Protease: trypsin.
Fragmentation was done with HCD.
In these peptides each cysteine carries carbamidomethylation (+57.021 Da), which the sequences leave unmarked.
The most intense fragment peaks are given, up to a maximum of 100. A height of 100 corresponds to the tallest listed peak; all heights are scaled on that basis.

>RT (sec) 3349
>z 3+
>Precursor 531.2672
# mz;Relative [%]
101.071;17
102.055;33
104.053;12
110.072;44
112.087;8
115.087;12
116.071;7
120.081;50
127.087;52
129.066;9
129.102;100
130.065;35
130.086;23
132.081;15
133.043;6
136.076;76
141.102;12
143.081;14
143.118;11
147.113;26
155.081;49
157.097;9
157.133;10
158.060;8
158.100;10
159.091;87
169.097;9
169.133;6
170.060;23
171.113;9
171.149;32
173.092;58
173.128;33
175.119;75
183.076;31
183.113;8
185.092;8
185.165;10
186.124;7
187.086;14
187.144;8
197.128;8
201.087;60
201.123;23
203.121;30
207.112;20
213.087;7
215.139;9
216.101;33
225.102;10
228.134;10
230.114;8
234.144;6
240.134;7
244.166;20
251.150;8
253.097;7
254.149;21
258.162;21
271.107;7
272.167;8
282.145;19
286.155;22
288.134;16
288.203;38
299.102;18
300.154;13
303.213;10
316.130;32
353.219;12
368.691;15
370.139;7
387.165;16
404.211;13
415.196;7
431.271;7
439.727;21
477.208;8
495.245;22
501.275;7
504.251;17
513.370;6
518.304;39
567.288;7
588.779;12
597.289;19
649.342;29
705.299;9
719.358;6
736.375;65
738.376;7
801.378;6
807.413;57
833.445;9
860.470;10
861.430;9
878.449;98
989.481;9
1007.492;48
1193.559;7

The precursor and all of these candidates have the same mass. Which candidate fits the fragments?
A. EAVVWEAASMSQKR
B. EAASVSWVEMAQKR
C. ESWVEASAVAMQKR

A, namely EAVVWEAASMSQKR. Matched b and y ions per candidate: 17 for A, 4 for B and 3 for C.

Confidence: very strong, 99%
Fragment annotation: 101.071 imm. Q, 102.055 a1+, 104.053 imm. M, 112.087 imm. R-NH3, 115.087 int AA-CO, 143.081 int AA, 143.118 int AV-CO, 159.091 imm. W, 171.113 int AV, 173.092 a2+, 175.119 y1+, 183.076 b2-H2O+, 201.087 b2+, 230.114 int AAS, 258.162 int VW-CO, 282.145 b3-H2O+, 286.155 int VW, 288.134 int WE-CO, 300.154 b3+, 303.213 y2+, 316.130 int WE, 368.691 y6++, 387.165 int WEA, 404.211 y7++, 415.196 int VWE, 431.271 y3+, 439.727 y8++, 495.245 y9-H2O++, 501.275 y4-NH3+, 504.251 y9++, 518.304 y4+, 567.288 b5-H2O+, 588.779 y10-NH3++, 597.289 y10++, 649.342 y5+, 719.358 y6-NH3+, 736.375 y6+, 807.413 y7+, 861.430 y8-NH3+, 878.449 y8+, 989.481 y9-H2O+, 1007.492 y9+, 1193.559 y10+